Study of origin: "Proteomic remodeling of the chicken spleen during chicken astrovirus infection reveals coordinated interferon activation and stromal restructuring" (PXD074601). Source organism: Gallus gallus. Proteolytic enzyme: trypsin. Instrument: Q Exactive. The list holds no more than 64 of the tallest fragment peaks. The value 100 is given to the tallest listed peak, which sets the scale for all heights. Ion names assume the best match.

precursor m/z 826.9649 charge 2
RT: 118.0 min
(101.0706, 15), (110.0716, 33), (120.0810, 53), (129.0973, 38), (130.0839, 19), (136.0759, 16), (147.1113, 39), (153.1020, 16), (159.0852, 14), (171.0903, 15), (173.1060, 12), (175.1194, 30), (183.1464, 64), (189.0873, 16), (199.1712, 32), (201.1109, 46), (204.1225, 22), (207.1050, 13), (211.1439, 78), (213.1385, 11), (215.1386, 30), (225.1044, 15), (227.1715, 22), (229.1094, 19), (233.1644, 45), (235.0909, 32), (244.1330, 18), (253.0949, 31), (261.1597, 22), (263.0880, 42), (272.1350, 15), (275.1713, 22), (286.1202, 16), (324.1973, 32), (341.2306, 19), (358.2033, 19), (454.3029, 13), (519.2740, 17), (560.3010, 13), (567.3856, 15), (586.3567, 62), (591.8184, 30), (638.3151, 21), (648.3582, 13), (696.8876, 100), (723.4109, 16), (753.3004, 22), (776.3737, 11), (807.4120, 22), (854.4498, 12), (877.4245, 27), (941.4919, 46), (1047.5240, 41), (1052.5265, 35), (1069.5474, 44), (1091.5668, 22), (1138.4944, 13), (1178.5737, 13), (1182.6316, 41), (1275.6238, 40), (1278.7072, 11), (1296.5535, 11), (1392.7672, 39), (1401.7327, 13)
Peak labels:
* 101.0706 = imm(Q)
* 110.0716 = imm(H)
* 120.0810 = imm(F)
* 130.0839 = y1-NH3+
* 147.1113 = y1+
* 233.1644 = a2+
* 261.1597 = b2+
* 275.1713 = y3+
* 586.3567 = y6+
* 591.8184 = y11++
* 648.3582 = y12++
* 696.8876 = y13++
* 723.4109 = y7+
* 854.4498 = y8+
* 941.4919 = y9+
* 1052.5265 = y10-NH3+
* 1069.5474 = y10+
* 1182.6316 = y11+
* 1392.7672 = y13+
Best match: LFPLIQSMHPTLAGK (0.99)
Mods: none | Chemical formula: C77H125N19O19S | Monoisotopic mass: 1651.9120 Da | Precursor mass error: +2.0 ppm | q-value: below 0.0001 | Precursor neutral mass: 1651.915 Da